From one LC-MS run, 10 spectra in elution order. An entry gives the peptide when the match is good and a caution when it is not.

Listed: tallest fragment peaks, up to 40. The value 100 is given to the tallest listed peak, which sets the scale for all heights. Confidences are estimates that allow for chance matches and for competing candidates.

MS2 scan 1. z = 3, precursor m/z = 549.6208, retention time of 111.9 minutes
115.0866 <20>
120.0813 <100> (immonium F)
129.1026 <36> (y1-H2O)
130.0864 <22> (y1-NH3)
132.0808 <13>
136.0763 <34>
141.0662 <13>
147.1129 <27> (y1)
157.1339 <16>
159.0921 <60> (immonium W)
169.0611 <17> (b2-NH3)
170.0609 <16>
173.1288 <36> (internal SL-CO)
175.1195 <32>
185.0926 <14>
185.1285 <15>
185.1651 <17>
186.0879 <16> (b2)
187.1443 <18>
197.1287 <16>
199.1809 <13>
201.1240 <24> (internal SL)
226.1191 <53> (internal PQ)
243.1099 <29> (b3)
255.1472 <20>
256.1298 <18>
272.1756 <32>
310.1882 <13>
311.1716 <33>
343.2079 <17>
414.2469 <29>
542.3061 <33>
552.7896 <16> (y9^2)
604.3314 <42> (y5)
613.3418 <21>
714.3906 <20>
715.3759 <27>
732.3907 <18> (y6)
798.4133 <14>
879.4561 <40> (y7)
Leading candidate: ANGIWPQFQSLQEK via the M+1 peak - firm
Theoretical neutral mass: 1644.8260 Da; Protein: Probable threonine protease PRSS50 (Prss50, Q8BLH5)

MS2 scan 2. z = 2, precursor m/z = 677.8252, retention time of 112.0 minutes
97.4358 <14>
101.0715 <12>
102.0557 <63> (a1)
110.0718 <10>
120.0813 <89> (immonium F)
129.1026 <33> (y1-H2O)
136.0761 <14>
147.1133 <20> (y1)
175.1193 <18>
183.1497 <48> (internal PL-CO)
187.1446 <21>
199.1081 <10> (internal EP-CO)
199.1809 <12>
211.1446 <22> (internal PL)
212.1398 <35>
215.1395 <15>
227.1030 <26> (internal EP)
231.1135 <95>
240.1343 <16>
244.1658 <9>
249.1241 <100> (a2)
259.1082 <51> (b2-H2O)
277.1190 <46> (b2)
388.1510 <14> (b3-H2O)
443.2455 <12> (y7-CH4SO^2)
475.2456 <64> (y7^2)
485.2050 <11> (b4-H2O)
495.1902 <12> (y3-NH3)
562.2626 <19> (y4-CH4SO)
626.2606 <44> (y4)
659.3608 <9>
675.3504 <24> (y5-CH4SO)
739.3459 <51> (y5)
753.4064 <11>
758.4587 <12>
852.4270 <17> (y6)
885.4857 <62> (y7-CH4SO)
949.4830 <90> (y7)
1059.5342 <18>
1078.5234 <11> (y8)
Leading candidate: EFEPLLNW[Dioxidation]M[Oxidation]K - good
Theoretical neutral mass: 1353.6275 Da; Protein: Endoplasmin (Hsp90b1, P08113)

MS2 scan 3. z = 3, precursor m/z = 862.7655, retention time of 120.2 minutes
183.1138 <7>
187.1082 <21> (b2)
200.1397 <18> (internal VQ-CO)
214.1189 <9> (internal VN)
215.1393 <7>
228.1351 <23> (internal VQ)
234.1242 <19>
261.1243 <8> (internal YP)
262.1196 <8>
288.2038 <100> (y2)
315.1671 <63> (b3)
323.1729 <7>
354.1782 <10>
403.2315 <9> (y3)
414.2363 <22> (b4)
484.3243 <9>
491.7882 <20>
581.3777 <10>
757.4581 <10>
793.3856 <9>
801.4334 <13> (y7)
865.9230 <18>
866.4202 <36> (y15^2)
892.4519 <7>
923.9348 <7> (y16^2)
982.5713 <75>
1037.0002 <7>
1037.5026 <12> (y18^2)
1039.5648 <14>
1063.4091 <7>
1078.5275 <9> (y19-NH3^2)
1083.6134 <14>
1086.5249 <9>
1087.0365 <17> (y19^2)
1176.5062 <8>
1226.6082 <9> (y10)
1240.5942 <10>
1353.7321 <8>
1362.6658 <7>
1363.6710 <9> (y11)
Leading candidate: SVQVVNLDPAAEHFN[Deamidated]YPVMADIR - speculative / SVQVVN[Deamidated]LDPAAEHFNYPVMADIR - speculative / SVQVVNLDPAAEHFNYPVMADIR via the M+1 peak - speculative

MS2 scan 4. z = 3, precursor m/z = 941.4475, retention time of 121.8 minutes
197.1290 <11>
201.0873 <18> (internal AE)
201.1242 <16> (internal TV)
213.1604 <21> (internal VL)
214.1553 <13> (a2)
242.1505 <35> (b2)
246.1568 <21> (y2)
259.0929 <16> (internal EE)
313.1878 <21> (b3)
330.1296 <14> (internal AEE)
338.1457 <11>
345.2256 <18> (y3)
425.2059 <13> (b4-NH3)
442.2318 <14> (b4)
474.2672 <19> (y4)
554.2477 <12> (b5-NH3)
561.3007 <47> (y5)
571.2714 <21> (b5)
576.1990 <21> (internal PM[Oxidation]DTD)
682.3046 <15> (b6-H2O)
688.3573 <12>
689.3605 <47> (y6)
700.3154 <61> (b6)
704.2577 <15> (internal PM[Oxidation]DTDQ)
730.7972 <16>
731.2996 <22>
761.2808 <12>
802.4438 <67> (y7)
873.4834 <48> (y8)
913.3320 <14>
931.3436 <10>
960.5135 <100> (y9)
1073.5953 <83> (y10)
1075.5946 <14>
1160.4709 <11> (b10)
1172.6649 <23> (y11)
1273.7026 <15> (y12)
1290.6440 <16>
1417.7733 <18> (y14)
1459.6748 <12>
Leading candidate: QLAEEEPM[Oxidation]DTDQGSTVLSAIQSEVAR via the M+2 peak - good
Theoretical neutral mass: 2819.3131 Da; Protein: Ubiquitin carboxyl-terminal hydrolase isozyme L5 (Uchl5, Q9WUP7)

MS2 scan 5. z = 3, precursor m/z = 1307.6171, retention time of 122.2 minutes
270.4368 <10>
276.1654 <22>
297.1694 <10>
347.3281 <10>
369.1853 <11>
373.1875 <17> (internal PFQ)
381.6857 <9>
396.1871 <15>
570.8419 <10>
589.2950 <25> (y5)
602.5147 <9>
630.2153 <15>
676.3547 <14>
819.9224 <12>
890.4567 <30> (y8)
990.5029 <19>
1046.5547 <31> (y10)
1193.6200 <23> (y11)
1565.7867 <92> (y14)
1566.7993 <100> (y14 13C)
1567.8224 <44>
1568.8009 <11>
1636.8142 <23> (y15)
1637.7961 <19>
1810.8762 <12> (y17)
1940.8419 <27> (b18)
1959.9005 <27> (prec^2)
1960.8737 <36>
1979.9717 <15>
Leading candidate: NDNKNDNFQFGSSSGLTNPASSAPFQFGVSTLGQQEK via the M+2 peak - tentative / NDNKNDNFQFGSSSGLTNPASSAPFQ[Deamidated]FGVSTLGQQEK via the M+1 peak - speculative
A deamidated peptide is hard to tell from a heavier isotope of the unmodified one.

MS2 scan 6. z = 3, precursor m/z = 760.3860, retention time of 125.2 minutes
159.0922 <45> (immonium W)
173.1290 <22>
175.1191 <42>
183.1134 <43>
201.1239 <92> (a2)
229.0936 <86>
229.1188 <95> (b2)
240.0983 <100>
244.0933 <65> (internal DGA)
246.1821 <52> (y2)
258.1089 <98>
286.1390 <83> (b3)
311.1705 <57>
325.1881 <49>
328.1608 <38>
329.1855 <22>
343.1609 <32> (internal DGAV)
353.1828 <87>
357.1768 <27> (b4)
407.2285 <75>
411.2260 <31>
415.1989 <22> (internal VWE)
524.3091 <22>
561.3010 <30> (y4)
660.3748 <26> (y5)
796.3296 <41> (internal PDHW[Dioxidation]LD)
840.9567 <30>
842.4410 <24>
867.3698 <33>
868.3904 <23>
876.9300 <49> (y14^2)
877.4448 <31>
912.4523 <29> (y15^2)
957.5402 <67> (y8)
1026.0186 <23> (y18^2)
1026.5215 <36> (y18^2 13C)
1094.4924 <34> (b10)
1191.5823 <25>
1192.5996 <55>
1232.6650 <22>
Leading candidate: IDGAVAPDHW[Dioxidation]LDPSIVWEVK - good
Theoretical neutral mass: 2278.1270 Da; Protein: DNA ligase 1 (Lig1, P37913)

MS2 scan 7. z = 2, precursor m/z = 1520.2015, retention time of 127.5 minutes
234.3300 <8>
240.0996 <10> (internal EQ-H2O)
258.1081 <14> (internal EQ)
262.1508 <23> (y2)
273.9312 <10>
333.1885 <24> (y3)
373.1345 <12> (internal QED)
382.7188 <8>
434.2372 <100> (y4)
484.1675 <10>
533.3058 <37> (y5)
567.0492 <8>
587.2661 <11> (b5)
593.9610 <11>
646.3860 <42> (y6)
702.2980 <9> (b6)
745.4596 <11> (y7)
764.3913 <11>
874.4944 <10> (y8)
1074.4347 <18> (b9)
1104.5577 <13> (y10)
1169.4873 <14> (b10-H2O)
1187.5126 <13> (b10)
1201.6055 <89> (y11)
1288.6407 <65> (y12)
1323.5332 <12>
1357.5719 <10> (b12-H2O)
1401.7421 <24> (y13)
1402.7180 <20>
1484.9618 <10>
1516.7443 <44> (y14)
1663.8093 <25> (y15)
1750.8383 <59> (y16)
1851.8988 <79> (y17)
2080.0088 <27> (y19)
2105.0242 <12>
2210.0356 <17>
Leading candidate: SLEQEDQEDITSFDLSPDDEVLVTASR via the M+1 peak - firm
Theoretical neutral mass: 3037.3888 Da; Protein: Transducin beta-like protein 3 (Tbl3, Q8C4J7)

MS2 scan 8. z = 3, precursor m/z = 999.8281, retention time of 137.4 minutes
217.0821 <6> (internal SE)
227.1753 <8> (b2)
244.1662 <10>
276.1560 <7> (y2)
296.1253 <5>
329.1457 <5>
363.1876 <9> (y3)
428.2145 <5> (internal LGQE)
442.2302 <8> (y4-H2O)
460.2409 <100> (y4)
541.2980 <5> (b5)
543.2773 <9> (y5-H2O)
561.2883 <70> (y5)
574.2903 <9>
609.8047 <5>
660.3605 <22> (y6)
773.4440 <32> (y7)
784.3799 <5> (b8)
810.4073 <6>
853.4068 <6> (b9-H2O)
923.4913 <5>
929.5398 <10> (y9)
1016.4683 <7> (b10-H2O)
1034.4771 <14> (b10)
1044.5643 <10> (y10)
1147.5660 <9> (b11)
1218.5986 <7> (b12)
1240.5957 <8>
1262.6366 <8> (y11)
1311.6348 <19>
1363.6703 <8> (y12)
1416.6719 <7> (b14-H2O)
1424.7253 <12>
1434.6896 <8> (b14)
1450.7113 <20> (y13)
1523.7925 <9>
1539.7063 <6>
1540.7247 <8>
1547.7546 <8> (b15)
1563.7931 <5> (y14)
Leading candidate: ILGQEGDASYLASEISTW[Dioxidation]DGVIVTPSEK - good
Theoretical neutral mass: 2996.4502 Da; Protein: Interleukin enhancer-binding factor 2 (Ilf2, Q9CXY6)

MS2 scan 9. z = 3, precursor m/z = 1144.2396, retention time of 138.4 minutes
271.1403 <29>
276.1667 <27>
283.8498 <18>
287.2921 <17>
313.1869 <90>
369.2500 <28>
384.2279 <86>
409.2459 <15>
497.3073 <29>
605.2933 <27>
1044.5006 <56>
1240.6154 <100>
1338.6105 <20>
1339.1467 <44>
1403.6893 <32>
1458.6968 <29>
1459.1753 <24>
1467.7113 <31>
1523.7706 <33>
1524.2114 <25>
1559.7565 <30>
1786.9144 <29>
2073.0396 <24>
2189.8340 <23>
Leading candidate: unknown

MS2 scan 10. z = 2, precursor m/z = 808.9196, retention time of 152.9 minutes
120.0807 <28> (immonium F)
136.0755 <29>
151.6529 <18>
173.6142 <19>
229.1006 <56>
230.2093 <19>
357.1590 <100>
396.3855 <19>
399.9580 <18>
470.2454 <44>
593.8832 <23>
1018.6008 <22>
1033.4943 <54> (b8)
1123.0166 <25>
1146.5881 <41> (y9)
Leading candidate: EEPLFNFRGHRGR via the M+2 peak - tentative

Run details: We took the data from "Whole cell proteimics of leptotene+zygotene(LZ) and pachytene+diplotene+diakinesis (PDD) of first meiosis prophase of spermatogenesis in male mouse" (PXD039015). Organism of origin: Mus musculus. The sample was digested using trypsin. Fragmentation by HCD; spectra measured on Q Exactive Plus.